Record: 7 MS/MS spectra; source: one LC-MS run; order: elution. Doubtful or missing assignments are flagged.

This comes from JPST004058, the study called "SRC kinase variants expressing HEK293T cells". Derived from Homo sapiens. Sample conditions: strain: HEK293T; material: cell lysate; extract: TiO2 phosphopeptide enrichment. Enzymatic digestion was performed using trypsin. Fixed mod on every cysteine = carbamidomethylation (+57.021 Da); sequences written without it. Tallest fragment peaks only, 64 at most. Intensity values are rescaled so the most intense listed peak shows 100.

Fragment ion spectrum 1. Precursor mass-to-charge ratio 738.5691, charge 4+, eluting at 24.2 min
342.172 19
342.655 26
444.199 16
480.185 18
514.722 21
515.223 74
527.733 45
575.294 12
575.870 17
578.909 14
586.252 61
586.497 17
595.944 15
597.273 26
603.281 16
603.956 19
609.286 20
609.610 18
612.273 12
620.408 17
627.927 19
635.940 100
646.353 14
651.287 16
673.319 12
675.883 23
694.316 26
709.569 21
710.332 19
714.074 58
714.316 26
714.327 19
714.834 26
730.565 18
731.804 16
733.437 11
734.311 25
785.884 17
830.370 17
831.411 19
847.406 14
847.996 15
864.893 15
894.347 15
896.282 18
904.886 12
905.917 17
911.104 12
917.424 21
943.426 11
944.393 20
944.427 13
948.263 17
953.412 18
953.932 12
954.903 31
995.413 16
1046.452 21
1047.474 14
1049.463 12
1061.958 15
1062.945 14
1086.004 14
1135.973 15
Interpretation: RGEGDAPFSEPGTTSTQRPS[Phospho]S[Phospho]PETATK
Confidence: low, 40%
Not ruled out: RGEGDAPFSEPGTTST[Phospho]QRPSS[Phospho]PETATK - very low, 10%; RGEGDAPFSEPGTTS[Phospho]TQRPSS[Phospho]PETATK - very low, 5%; something else - low, 45%
Localization is not certain.
Matched peaks (best match):
342.172 19 unassigned
342.655 26 unassigned
444.199 16 unassigned
480.185 18 unassigned
514.722 21 b10-H2O++
515.223 74 b5
527.733 45 unassigned
575.294 12 unassigned
575.870 17 unassigned
578.909 14 unassigned
586.252 61 b6
586.497 17 unassigned
595.944 15 unassigned
597.273 26 unassigned
603.281 16 unassigned
603.956 19 unassigned
609.286 20 unassigned
609.610 18 unassigned
612.273 12 unassigned
620.408 17 unassigned
627.927 19 unassigned
635.940 100 y17+++
646.353 14 y6
651.287 16 b13++
673.319 12 unassigned
675.883 23 unassigned
694.316 26 unassigned
709.569 21 unassigned
710.332 19 unassigned
714.074 58 p-H3PO4++++
714.316 26 unassigned
714.327 19 p-H3PO4++++ isotope
714.834 26 unassigned
730.565 18 unassigned
731.804 16 y12++
733.437 11 unassigned
734.311 25 p-NH3++++
785.884 17 unassigned
830.370 17 b8
831.411 19 unassigned
847.406 14 unassigned
847.996 15 unassigned
864.893 15 unassigned
894.347 15 unassigned
896.282 18 unassigned
904.886 12 y16++
905.917 17 unassigned
911.104 12 unassigned
917.424 21 b9
943.426 11 unassigned
944.393 20 y17-H2O++
944.427 13 unassigned
948.263 17 unassigned
953.412 18 y17++
953.932 12 unassigned
954.903 31 unassigned
995.413 16 unassigned
1046.452 21 b10
1047.474 14 unassigned
1049.463 12 unassigned
1061.958 15 unassigned
1062.945 14 unassigned
1086.004 14 y20-H3PO4++
1135.973 15 unassigned

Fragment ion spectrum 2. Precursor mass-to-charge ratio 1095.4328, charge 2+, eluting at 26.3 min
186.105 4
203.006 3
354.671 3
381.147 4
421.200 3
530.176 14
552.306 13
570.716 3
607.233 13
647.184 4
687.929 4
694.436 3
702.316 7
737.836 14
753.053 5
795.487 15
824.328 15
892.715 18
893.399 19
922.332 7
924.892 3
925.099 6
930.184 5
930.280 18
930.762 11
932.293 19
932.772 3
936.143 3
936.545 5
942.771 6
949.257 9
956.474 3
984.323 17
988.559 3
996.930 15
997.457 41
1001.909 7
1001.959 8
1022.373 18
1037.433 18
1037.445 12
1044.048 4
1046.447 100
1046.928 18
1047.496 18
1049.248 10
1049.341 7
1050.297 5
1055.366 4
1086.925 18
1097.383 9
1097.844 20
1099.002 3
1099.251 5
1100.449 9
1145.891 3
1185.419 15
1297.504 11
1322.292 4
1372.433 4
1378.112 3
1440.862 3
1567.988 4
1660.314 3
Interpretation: KDNQESS[Phospho]DAELSSS[Phospho]EYIK
Confidence: very low, 35%
Not ruled out: KDNQESS[Phospho]DAELSS[Phospho]SEYIK - very low, 15%; KDNQESS[Phospho]DAELSSSEY[Phospho]IK - very low, 10%; KDNQESS[Phospho]DAELS[Phospho]SSEYIK - very low, 10%; something else - very low, 30%
Localization is not certain.
Matched peaks (best match):
186.105 4 unassigned
203.006 3 unassigned
354.671 3 unassigned
381.147 4 unassigned
421.200 3 unassigned
530.176 14 unassigned
552.306 13 y4
570.716 3 unassigned
607.233 13 unassigned
647.184 4 unassigned
687.929 4 unassigned
694.436 3 unassigned
702.316 7 b6
737.836 14 unassigned
753.053 5 unassigned
795.487 15 unassigned
824.328 15 unassigned
892.715 18 unassigned
893.399 19 unassigned
922.332 7 unassigned
924.892 3 y16-H3PO4++
925.099 6 unassigned
930.184 5 unassigned
930.280 18 unassigned
930.762 11 unassigned
932.293 19 unassigned
932.772 3 unassigned
936.143 3 unassigned
936.545 5 unassigned
942.771 6 unassigned
949.257 9 unassigned
956.474 3 unassigned
984.323 17 b8
988.559 3 unassigned
996.930 15 unassigned
997.457 41 unassigned
1001.909 7 unassigned
1001.959 8 unassigned
1022.373 18 b17++
1037.433 18 unassigned
1037.445 12 unassigned
1044.048 4 unassigned
1046.447 100 p-H3PO4++
1046.928 18 unassigned
1047.496 18 unassigned
1049.248 10 unassigned
1049.341 7 unassigned
1050.297 5 unassigned
1055.366 4 b9
1086.925 18 p-NH3++
1097.383 9 unassigned
1097.844 20 unassigned
1099.002 3 unassigned
1099.251 5 unassigned
1100.449 9 unassigned
1145.891 3 unassigned
1185.419 15 unassigned
1297.504 11 b11
1322.292 4 unassigned
1372.433 4 unassigned
1378.112 3 unassigned
1440.862 3 unassigned
1567.988 4 unassigned
1660.314 3 unassigned

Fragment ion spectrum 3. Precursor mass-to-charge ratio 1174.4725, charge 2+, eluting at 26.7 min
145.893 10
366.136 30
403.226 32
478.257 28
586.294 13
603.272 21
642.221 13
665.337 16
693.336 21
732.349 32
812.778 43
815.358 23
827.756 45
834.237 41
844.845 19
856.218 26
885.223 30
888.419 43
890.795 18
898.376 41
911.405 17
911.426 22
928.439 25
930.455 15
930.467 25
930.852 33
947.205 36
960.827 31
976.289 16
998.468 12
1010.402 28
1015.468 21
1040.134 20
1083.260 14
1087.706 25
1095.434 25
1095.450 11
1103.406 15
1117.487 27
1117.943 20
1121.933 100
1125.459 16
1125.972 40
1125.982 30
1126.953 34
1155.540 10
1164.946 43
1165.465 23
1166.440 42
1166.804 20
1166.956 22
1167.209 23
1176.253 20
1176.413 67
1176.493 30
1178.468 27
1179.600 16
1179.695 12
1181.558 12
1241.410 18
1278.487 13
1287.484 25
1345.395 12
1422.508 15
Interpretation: SLSNSNPDISGT[Phospho]PTS[Phospho]PDDEVR
Confidence: medium, 75%
Not ruled out: SLSNSNPDISGT[Phospho]PT[Phospho]SPDDEVR - very low, 10%; something else - very low, 15%
Localization is not certain.
Protein: Dedicator of cytokinesis protein 7 (DOCK7, Q96N67)
Taxon: Homo sapiens
Matched peaks (best match):
145.893 10 unassigned
366.136 30 unassigned
403.226 32 y3
478.257 28 unassigned
586.294 13 unassigned
603.272 21 b6
642.221 13 unassigned
665.337 16 unassigned
693.336 21 unassigned
732.349 32 unassigned
812.778 43 unassigned
815.358 23 b8
827.756 45 unassigned
834.237 41 unassigned
844.845 19 unassigned
856.218 26 unassigned
885.223 30 unassigned
888.419 43 unassigned
890.795 18 unassigned
898.376 41 unassigned
911.405 17 b9-NH3
911.426 22 unassigned
928.439 25 b9
930.455 15 unassigned
930.467 25 unassigned
930.852 33 unassigned
947.205 36 unassigned
960.827 31 unassigned
976.289 16 unassigned
998.468 12 unassigned
1010.402 28 unassigned
1015.468 21 b10
1040.134 20 unassigned
1083.260 14 unassigned
1087.706 25 unassigned
1095.434 25 y9
1095.450 11 unassigned
1103.406 15 unassigned
1117.487 27 unassigned
1117.943 20 unassigned
1121.933 100 y20-H2O++
1125.459 16 unassigned
1125.972 40 unassigned
1125.982 30 unassigned
1126.953 34 unassigned
1155.540 10 b12-H3PO4
1164.946 43 unassigned
1165.465 23 p-H2O++
1166.440 42 unassigned
1166.804 20 unassigned
1166.956 22 unassigned
1167.209 23 unassigned
1176.253 20 unassigned
1176.413 67 unassigned
1176.493 30 unassigned
1178.468 27 y10-H3PO4
1179.600 16 unassigned
1179.695 12 unassigned
1181.558 12 unassigned
1241.410 18 unassigned
1278.487 13 unassigned
1287.484 25 unassigned
1345.395 12 unassigned
1422.508 15 unassigned

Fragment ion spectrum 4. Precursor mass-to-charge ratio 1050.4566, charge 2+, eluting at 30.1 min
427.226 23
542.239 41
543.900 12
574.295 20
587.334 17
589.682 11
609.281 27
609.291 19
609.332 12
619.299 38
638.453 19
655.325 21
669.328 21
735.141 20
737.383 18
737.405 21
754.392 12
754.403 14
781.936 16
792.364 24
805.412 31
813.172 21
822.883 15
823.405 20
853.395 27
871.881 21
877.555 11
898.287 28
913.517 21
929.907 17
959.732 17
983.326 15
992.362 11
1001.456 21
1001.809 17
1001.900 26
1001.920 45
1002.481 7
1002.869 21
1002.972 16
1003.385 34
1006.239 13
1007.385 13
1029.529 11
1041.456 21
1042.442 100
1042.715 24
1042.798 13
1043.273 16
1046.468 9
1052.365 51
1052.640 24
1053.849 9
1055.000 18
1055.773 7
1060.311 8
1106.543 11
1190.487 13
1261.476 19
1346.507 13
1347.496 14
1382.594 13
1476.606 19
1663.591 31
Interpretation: ELDPSLVSANDS[Phospho]PSGM[Oxidation]QTR
Confidence: medium, 80%
Not ruled out: ELDPSLVS[Phospho]ANDSPSGM[Oxidation]QTR - very low, 5%
Localization is not certain.
Protein: Telomere-associated protein RIF1 (RIF1, Q5UIP0)
Taxon: Homo sapiens
Matched peaks (best match):
427.226 23 unassigned
542.239 41 b5
543.900 12 unassigned
574.295 20 unassigned
587.334 17 unassigned
589.682 11 unassigned
609.281 27 unassigned
609.291 19 unassigned
609.332 12 unassigned
619.299 38 unassigned
638.453 19 unassigned
655.325 21 b6
669.328 21 unassigned
735.141 20 unassigned
737.383 18 unassigned
737.405 21 unassigned
754.392 12 unassigned
754.403 14 b7
781.936 16 unassigned
792.364 24 y7
805.412 31 unassigned
813.172 21 unassigned
822.883 15 y16-H3PO4++
823.405 20 b8-H2O
853.395 27 unassigned
871.881 21 y16++
877.555 11 unassigned
898.287 28 unassigned
913.517 21 unassigned
929.907 17 unassigned
959.732 17 unassigned
983.326 15 unassigned
992.362 11 unassigned
1001.456 21 p-H3PO4++
1001.809 17 unassigned
1001.900 26 unassigned
1001.920 45 unassigned
1002.481 7 unassigned
1002.869 21 unassigned
1002.972 16 unassigned
1003.385 34 unassigned
1006.239 13 unassigned
1007.385 13 unassigned
1029.529 11 unassigned
1041.456 21 p-H2O++
1042.442 100 unassigned
1042.715 24 unassigned
1042.798 13 unassigned
1043.273 16 unassigned
1046.468 9 unassigned
1052.365 51 unassigned
1052.640 24 unassigned
1053.849 9 unassigned
1055.000 18 unassigned
1055.773 7 unassigned
1060.311 8 unassigned
1106.543 11 unassigned
1190.487 13 unassigned
1261.476 19 unassigned
1346.507 13 y12
1347.496 14 unassigned
1382.594 13 unassigned
1476.606 19 unassigned
1663.591 31 unassigned

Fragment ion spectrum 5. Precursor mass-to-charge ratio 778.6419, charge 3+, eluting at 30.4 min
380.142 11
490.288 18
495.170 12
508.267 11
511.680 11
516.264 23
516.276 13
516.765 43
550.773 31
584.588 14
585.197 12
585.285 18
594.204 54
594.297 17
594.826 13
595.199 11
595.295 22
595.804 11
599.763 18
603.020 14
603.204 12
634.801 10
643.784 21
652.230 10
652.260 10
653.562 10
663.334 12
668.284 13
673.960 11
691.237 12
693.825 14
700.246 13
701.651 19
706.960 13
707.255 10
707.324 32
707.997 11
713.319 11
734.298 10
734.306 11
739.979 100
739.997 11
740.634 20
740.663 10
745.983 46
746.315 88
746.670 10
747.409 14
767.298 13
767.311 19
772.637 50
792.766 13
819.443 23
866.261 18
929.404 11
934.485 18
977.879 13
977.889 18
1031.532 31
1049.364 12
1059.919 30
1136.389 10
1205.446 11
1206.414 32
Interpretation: DTYSDRS[Phospho]GSSS[Phospho]PDSEITELK
Confidence: low, 40%
Not ruled out: DTYS[Phospho]DRSGSSS[Phospho]PDSEITELK - very low, 30%; DTYSDRSGS[Phospho]SS[Phospho]PDSEITELK - very low, 10%; DTY[Phospho]SDRSGSSS[Phospho]PDSEITELK - very low, 5%; something else - very low, 15%
Localization is not certain.
Protein: CTP synthase 1 (CTPS1, P17812)
Taxon: Homo sapiens
Matched peaks (best match):
380.142 11 b3
490.288 18 y4
495.170 12 unassigned
508.267 11 unassigned
511.680 11 unassigned
516.264 23 y9++
516.276 13 unassigned
516.765 43 unassigned
550.773 31 y10-H3PO4++
584.588 14 unassigned
585.197 12 unassigned
585.285 18 unassigned
594.204 54 unassigned
594.297 17 y11-H3PO4++
594.826 13 unassigned
595.199 11 unassigned
595.295 22 unassigned
595.804 11 unassigned
599.763 18 y10++
603.020 14 unassigned
603.204 12 b11-H3PO4++
634.801 10 unassigned
643.784 21 unassigned
652.230 10 unassigned
652.260 10 y17+++
653.562 10 unassigned
663.334 12 unassigned
668.284 13 unassigned
673.960 11 unassigned
691.237 12 unassigned
693.825 14 unassigned
700.246 13 unassigned
701.651 19 unassigned
706.960 13 unassigned
707.255 10 unassigned
707.324 32 unassigned
707.997 11 unassigned
713.319 11 unassigned
734.298 10 unassigned
734.306 11 unassigned
739.979 100 unassigned
739.997 11 unassigned
740.634 20 unassigned
740.663 10 unassigned
745.983 46 p-H3PO4+++
746.315 88 p-H3PO4+++ isotope
746.670 10 unassigned
747.409 14 unassigned
767.298 13 unassigned
767.311 19 unassigned
772.637 50 p-H2O+++
792.766 13 unassigned
819.443 23 y7
866.261 18 b15++
929.404 11 unassigned
934.485 18 y8
977.879 13 unassigned
977.889 18 y17++
1031.532 31 y9
1049.364 12 b9
1059.919 30 unassigned
1136.389 10 b10
1205.446 11 unassigned
1206.414 32 unassigned

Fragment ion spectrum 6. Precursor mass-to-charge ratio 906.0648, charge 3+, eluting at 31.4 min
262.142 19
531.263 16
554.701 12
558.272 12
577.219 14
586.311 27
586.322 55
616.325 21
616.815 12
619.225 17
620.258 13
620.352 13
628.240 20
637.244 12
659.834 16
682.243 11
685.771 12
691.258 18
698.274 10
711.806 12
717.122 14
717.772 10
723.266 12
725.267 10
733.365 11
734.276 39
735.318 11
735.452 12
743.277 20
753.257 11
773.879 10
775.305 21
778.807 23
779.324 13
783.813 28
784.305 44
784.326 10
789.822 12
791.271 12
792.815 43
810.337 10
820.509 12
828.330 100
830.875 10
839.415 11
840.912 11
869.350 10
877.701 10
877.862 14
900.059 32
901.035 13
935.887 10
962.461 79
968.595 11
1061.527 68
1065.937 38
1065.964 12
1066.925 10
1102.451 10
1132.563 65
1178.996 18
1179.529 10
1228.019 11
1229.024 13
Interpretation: S[Phospho]SAEDRSPENTGSSVAVDNFPQVDK
Confidence: very low, 35%
Not ruled out: SSAEDRS[Phospho]PENTGSSVAVDNFPQVDK - very low, 30%; SS[Phospho]AEDRSPENTGSSVAVDNFPQVDK - very low, 15%; something else - very low, 20%
Localization is not certain.
Protein: Coiled-coil domain-containing protein 186 (CCDC186, Q7Z3E2)
Taxon: Homo sapiens
Matched peaks (best match):
262.142 19 y2
531.263 16 y9++
554.701 12 unassigned
558.272 12 y10-NH3++
577.219 14 b10++
586.311 27 unassigned
586.322 55 y5
616.325 21 y11++
616.815 12 unassigned
619.225 17 b11-NH3++
620.258 13 unassigned
620.352 13 unassigned
628.240 20 unassigned
637.244 12 unassigned
659.834 16 y12++
682.243 11 unassigned
685.771 12 unassigned
691.258 18 b13-NH3++
698.274 10 unassigned
711.806 12 unassigned
717.122 14 unassigned
717.772 10 unassigned
723.266 12 unassigned
725.267 10 unassigned
733.365 11 unassigned
734.276 39 b14-H2O++
735.318 11 unassigned
735.452 12 unassigned
743.277 20 b14++
753.257 11 unassigned
773.879 10 y15-NH3++
775.305 21 unassigned
778.807 23 unassigned
779.324 13 unassigned
783.813 28 b15-H2O++
784.305 44 b15-NH3++
784.326 10 unassigned
789.822 12 unassigned
791.271 12 unassigned
792.815 43 b15++
810.337 10 unassigned
820.509 12 unassigned
828.330 100 b16++
830.875 10 unassigned
839.415 11 y16++
840.912 11 unassigned
869.350 10 b17-NH3++
877.701 10 unassigned
877.862 14 b17++
900.059 32 p-H2O+++
901.035 13 unassigned
935.887 10 unassigned
962.461 79 y8
968.595 11 unassigned
1061.527 68 y9
1065.937 38 b20++
1065.964 12 unassigned
1066.925 10 unassigned
1102.451 10 unassigned
1132.563 65 y10
1178.996 18 unassigned
1179.529 10 unassigned
1228.019 11 b23++
1229.024 13 unassigned

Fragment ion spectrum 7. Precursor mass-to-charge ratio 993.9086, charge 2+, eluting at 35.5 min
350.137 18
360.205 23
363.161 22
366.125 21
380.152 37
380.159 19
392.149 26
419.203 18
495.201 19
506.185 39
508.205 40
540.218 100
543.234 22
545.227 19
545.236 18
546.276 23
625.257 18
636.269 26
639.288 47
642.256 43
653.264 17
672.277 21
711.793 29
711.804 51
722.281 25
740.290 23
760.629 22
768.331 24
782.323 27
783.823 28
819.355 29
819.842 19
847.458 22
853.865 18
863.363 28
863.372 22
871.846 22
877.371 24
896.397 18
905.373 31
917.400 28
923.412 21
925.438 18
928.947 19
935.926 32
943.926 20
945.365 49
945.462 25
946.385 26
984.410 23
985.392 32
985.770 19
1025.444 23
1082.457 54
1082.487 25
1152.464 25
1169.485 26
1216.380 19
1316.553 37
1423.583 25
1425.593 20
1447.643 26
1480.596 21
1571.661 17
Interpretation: DFSASYFSGEQEVTPS[Phospho]R
Confidence: medium, 80%
Not ruled out: DFSASYFSGEQEVT[Phospho]PSR - very low, 20%
Localization is not certain.
Protein: Centromere protein F (CENPF, P49454)
Taxon: Homo sapiens
Matched peaks (best match):
350.137 18 b3
360.205 23 unassigned
363.161 22 unassigned
366.125 21 unassigned
380.152 37 unassigned
380.159 19 unassigned
392.149 26 unassigned
419.203 18 unassigned
495.201 19 unassigned
506.185 39 unassigned
508.205 40 b5
540.218 100 y4
543.234 22 unassigned
545.227 19 unassigned
545.236 18 unassigned
546.276 23 unassigned
625.257 18 unassigned
636.269 26 unassigned
639.288 47 y5
642.256 43 unassigned
653.264 17 b6-H2O
672.277 21 unassigned
711.793 29 unassigned
711.804 51 unassigned
722.281 25 unassigned
740.290 23 unassigned
760.629 22 unassigned
768.331 24 y6
782.323 27 unassigned
783.823 28 y13++
819.355 29 y14++
819.842 19 unassigned
847.458 22 unassigned
853.865 18 y15-H2O++
863.363 28 unassigned
863.372 22 unassigned
871.846 22 unassigned
877.371 24 a8
896.397 18 y7
905.373 31 b8
917.400 28 unassigned
923.412 21 unassigned
925.438 18 unassigned
928.947 19 unassigned
935.926 32 unassigned
943.926 20 unassigned
945.365 49 unassigned
945.462 25 unassigned
946.385 26 unassigned
984.410 23 unassigned
985.392 32 p-NH3++
985.770 19 unassigned
1025.444 23 y8
1082.457 54 y9
1082.487 25 unassigned
1152.464 25 y10-NH3
1169.485 26 y10
1216.380 19 unassigned
1316.553 37 y11
1423.583 25 unassigned
1425.593 20 unassigned
1447.643 26 unassigned
1480.596 21 unassigned
1571.661 17 unassigned